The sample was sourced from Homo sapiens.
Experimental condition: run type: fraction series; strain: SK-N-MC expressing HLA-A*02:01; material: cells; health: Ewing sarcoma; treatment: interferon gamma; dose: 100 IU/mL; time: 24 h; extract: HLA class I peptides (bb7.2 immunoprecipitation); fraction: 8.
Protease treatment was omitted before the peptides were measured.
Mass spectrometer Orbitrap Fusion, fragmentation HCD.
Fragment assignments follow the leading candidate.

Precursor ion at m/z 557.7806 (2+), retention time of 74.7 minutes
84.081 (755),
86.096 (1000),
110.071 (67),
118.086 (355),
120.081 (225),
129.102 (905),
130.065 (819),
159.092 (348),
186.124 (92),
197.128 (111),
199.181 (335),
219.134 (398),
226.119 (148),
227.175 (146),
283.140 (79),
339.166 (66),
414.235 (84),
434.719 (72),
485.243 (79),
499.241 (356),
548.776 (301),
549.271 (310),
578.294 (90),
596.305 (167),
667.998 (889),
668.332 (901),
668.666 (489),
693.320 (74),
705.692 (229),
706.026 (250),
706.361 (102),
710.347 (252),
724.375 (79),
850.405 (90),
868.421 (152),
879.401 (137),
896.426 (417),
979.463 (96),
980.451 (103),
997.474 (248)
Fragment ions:
118.09	y(1)
219.13	y(2)
339.17	b(3)
596.31	b(5)
710.35	b(6)
896.43	b(7)
997.47	b(8)
499.24	b(8)++
578.29	b(5)-H2O
693.32	b(6)-NH3
879.40	b(7)-NH3
979.46	b(8)-H2O
980.45	b(8)-NH3
197.13	a(2)
548.78	p-H2O++
549.27	p-NH3++
84.08	Imm-K-NH3
86.10	Imm-L/I
159.09	Imm-W
Putative peptide: (pyro)-QLNKENWTV (confidence 99%)
PTMs: cyclisation to pyroglutamate on the N-terminus
Precursor mass error: +1.1 ppm
Intensity explained: 47%
Bond coverage: 5 of 8
Protein match: Chromatin assembly factor 1 subunit B (CHAF1B, Q13112)
Residues: 113-121
Residues whose order the peaks leave open: Q1-N3, K4-E5